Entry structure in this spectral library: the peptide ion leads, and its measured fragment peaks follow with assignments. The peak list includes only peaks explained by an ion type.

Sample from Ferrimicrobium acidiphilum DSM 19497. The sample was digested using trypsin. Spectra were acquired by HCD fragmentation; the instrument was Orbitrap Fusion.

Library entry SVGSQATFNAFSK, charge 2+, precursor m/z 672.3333
145.061	3	internal GS
147.112	3	y1
159.113	55	a2
187.108	27	b2
216.098	4	internal SQ
234.146	12	y2
244.129	11	b3
255.111	5	internal GSQ-H2O
273.119	6	internal GSQ
313.152	4	b4-H2O
331.161	6	b4
344.157	5	internal GSQA
381.214	10	y3
452.247	6	y4
498.251	10	y9-H2O 2+
507.257	4	y9 2+
512.247	5	b6-H2O
566.295	10	y5
570.280	19	y11-H2O 2+
663.328	18	precursor-H2O 2+
713.366	22	y6
814.413	58	y7
885.449	70	y8
996.481	10	y9-NH3
1013.506	29	y9
1100.539	18	y10
1157.562	100	y11
Probability: 0.99

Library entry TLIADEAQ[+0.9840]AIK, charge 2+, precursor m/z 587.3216
147.113	5	y1
185.128	5	internal IA
187.144	86	a2
215.139	59	b2
316.113	3	internal ADE
328.224	10	b3
331.232	4	y3
460.278	5	y4
660.360	14	y6
775.388	27	y7
846.425	91	y8
959.507	100	y9
Probability: 0.98

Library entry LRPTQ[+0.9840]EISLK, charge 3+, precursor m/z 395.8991
129.102	22	y1-H2O
130.086	22	y1-NH3
147.113	55	y1
171.113	10	internal PT-CO
173.128	18	internal IS-CO
181.097	6	internal PT-H2O
199.108	7	internal PT
201.123	9	internal IS
225.645	10	b4-H2O 2+
230.660	4	y4 2+
241.082	4	internal Q[+0.9840]E-H2O
242.187	4	y2-H2O
253.166	80	b2-NH3
259.093	4	internal Q[+0.9840]E
260.197	29	y2
270.193	50	b2
290.166	7	b5-H2O 2+
299.171	10	b5 2+
310.140	5	internal PTQ[+0.9840]-H2O
312.156	12	internal EIS-H2O
328.151	5	internal PTQ[+0.9840]
330.166	6	internal EIS
347.229	100	y3
363.694	6	b6 2+
440.299	9	a4
450.282	37	b4-H2O
460.314	61	y4
468.293	45	b4
484.253	6	internal RPTQ[+0.9840]
527.799	12	y9-H2O 2+
536.805	14	y9 2+
569.342	19	a5
571.346	26	y5-H2O
579.326	5	b5-H2O
589.356	52	y5
597.337	71	b5
698.384	20	a6
700.389	11	y6-H2O
708.370	9	b6-H2O
718.399	10	y6
726.379	74	b6
801.435	5	y7-H2O
819.447	9	y7
908.481	4	b8-H2O
Probability: 0.99

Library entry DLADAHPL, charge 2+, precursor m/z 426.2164
110.071	16	immonium H
181.108	3	internal AH-CO
201.123	100	a2
209.104	9	internal AH
229.119	12	b2
229.155	18	y2
324.131	12	internal DAH
366.214	3	y3
395.168	32	internal ADAH
437.251	5	y4
552.279	7	y5
623.318	24	y6
Probability: 0.99